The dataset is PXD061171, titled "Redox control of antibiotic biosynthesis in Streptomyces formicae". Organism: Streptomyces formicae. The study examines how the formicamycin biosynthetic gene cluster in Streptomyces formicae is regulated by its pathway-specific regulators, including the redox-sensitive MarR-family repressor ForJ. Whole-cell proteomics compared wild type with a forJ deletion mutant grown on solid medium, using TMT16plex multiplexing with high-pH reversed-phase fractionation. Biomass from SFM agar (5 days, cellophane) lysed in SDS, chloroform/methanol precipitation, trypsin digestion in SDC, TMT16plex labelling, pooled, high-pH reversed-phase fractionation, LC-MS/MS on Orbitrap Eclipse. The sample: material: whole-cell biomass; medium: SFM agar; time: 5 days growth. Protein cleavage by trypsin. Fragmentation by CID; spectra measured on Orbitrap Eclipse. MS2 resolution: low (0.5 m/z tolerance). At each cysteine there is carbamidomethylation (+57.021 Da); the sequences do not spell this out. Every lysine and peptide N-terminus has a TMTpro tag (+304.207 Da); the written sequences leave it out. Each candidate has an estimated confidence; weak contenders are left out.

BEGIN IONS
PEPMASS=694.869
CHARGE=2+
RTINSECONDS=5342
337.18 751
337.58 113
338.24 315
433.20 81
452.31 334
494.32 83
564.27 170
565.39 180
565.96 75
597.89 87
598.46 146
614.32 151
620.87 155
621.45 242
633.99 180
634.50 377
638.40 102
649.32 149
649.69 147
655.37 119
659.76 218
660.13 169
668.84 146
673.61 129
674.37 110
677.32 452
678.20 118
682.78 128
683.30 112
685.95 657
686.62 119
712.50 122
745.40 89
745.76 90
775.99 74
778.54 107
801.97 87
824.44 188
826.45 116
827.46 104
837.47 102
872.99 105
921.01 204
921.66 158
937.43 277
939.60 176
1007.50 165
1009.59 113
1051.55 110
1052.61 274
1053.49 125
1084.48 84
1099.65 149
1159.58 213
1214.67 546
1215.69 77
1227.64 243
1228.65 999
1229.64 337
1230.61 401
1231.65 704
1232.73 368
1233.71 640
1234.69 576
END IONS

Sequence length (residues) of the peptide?
8 residues.

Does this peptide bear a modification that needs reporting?
The answer is no.

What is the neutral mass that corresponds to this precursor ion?
1387.723 Da, from (m/z − 1.00728) × 2.

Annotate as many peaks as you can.
677.32 [y5] | 824.44 [y6 +F] | 937.43 [y7 +I] | 452.31 [b1 +F] | 565.39 [b2 +I] | 712.50 [b3 +F] | 826.45 [b4 +N] | 939.60 [b5 +L] | 1099.65 [b6 +C] | 1214.67 [b7 +D] | 433.20 [y3-17] | 921.66 [b5-18] | 685.95 [parent-18^2+] | 678.20 [y5 isotope] | 1215.69 [b7 isotope]

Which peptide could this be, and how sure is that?
FIFNLCDR
Probability correct: 99%
Lower-ranked matches: none found